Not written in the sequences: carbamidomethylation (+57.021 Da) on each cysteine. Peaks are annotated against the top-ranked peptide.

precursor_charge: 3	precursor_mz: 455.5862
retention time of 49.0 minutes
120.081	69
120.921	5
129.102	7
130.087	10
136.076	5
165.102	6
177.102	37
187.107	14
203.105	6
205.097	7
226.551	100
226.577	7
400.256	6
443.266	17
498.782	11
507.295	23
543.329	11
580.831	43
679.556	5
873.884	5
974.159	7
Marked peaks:
543.329	y5
443.266	y8++
507.295	y9++
580.831	y10++
205.097	b2
498.782	y9-NH3++
177.102	a2
187.107	int SV
120.081	immonium F
Assignment: GFFQSVRPTIGR (fairly confident)
Modifications: none | Calculated mass: 1363.7361 Da | Intensity explained: 58% | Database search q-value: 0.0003 | Order taken from the database: G1-F2, S5-R7, P8-R12

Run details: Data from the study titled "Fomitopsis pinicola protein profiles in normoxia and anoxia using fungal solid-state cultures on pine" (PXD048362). The biological source of the sample is Fomitopsis pinicola. Proteolysis: trypsin. Which instrument? Orbitrap Exploris 480.